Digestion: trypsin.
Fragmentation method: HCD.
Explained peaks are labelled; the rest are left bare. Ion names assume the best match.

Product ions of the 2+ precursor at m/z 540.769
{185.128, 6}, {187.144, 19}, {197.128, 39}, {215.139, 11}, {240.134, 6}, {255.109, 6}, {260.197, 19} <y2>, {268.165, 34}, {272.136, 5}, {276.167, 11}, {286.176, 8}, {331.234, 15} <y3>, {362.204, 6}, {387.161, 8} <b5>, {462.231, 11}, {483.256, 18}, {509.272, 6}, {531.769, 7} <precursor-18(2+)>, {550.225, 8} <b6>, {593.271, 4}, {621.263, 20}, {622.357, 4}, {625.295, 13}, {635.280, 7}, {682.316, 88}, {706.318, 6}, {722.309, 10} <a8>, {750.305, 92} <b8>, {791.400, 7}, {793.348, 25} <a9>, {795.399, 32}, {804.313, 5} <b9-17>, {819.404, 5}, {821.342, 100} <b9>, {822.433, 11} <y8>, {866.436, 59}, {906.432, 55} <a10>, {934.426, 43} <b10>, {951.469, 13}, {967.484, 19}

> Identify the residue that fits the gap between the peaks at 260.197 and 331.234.
A gap of 71.037 fits alanine (A), residue mass 71.037.

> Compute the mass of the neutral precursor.
1079.523 Da, which is the difference m/z − 1.00728 multiplied by 2.

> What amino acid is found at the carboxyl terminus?
K, lysine.

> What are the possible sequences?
{"GNSGAYEAALK": "secure"}

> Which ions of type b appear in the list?
b5, b6, b8, b9 and b10.

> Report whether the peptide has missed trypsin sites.
Missed cleavages: none.

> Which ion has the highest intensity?
Peak at m/z 821.342, assigned b9: the first 9 residues (GNSGAYEAA), charge 1+.